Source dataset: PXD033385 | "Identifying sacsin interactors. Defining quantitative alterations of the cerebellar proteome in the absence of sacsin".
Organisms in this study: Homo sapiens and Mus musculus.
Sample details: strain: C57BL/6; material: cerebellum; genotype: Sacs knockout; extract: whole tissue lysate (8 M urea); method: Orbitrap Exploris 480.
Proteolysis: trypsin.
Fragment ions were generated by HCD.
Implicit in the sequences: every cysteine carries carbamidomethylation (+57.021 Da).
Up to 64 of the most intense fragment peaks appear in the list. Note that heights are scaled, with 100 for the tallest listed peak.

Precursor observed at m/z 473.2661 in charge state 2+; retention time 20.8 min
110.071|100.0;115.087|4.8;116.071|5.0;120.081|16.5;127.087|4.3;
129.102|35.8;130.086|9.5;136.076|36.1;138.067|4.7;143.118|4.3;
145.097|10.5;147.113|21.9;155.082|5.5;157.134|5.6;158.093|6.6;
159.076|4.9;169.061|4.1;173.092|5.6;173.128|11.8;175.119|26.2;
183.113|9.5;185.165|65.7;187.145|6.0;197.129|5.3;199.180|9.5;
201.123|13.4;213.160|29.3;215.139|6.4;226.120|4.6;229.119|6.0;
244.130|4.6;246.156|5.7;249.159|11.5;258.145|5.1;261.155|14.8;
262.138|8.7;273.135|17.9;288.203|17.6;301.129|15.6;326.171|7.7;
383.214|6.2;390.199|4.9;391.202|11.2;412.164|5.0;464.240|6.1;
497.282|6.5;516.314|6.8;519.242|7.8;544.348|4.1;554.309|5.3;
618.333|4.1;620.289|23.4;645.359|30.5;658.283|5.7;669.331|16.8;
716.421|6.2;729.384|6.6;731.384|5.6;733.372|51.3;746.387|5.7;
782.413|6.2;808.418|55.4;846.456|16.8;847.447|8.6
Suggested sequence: VLLTEENK - 0.99
Mods: none; Molecular formula: C41H72N10O15; Share of listed intensity explained: 32%; Cleavages seen: 7 of 7; Order taken from the database: none
Peak annotations: 147.113 y1, 261.155 y2, 390.199 y3, 519.242 y4, 620.289 y5, 733.372 y6, 846.456 y7, 213.160 b2, 129.102 y1-H2O, 130.086 y1-NH3, 244.130 y2-NH3, 185.165 a2